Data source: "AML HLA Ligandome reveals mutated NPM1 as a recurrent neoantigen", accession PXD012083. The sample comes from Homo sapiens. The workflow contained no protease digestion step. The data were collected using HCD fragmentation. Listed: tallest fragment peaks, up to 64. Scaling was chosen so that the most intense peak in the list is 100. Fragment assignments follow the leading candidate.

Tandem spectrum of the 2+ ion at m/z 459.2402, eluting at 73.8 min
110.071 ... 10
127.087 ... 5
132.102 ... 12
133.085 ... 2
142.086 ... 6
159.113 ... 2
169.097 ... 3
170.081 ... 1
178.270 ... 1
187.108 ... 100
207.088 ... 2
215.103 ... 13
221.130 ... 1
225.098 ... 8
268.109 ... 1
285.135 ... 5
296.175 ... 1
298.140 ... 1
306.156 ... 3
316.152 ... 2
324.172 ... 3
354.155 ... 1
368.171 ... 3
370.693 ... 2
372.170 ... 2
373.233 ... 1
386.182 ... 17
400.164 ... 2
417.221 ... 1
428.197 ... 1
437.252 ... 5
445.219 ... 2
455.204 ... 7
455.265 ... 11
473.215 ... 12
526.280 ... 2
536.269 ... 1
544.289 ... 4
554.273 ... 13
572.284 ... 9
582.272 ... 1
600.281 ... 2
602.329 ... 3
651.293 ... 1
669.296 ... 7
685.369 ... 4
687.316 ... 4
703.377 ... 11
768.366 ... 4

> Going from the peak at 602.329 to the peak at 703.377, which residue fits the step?
It works out to 101.048, which fits threonine (T) (residue mass 101.048).

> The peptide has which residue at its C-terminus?
Residue: leucine or isoleucine (L/I).

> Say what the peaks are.
imm. H 110.071
y1+ 132.102
a2+ 187.108
internal HS-H2O 207.088
b2+ 215.103
internal HS 225.098
internal FH 285.135
b3-H2O+ 298.140
b3+ 316.152
internal FHS-H2O 354.155
internal TFH-H2O 368.171
internal FHS 372.170
internal TFH 386.182
y4-H2O+ 437.252
y4+ 455.265
internal TFHS 473.215
a5+ 572.284
b5-H2O+ 582.272
b5+ 600.281
y5+ 602.329
b6-H2O+ 669.296
y6-H2O+ 685.369
b6+ 687.316
y6+ 703.377
b7-H2O+ 768.366

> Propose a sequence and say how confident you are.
{"DVTFHSVL": 0.99}

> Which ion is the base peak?
m/z 187.108 is identified as a2+, representing the first 2 residues (DV), charge 1+, minus CO.

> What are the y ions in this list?
y1, y4, y5 and y6.

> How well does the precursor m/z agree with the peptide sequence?
The theoretical m/z is 459.2400, which gives an error of +0.5 ppm.

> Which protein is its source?
NEDD4-binding protein 2-like 1 (N4BP2L1, Q5TBK1), residues 179 to 186.